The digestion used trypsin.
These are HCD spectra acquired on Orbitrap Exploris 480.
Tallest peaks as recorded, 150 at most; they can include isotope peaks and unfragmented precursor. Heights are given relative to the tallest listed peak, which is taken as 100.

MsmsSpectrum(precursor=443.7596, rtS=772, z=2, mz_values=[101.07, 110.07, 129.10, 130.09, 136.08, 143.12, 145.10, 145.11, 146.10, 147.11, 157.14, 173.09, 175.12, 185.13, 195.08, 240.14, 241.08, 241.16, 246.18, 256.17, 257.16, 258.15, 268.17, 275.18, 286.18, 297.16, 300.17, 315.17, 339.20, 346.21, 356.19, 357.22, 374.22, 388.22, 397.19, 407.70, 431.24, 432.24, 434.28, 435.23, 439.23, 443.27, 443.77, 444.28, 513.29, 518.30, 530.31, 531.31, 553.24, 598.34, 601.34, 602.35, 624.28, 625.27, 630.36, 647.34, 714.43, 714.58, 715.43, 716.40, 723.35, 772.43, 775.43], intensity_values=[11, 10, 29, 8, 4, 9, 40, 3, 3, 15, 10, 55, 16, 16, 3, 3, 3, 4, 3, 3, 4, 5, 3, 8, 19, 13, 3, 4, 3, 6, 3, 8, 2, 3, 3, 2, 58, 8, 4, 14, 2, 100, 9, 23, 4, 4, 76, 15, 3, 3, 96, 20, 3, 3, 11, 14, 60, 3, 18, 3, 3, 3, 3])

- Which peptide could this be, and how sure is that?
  {"TALAVGQAR": "99%"}

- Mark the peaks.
  101.07 immonium Q
145.10 a2+
146.10 a2+ iso1
157.14 int AL-CO
173.09 b2+
175.12 y1+
185.13 int AL
256.17 int ALA
268.17 b3-H2O+
286.18 b3+
339.20 b4-H2O+
356.19 int AVGQ
357.22 b4+
374.22 y3+
431.24 y4+
432.24 y4+ iso1
530.31 y5+
531.31 y5+ iso1
601.34 y6+
602.35 y6+ iso1
714.43 y7+
715.43 y7+ iso1

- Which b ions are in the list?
  b2, b3 and b4.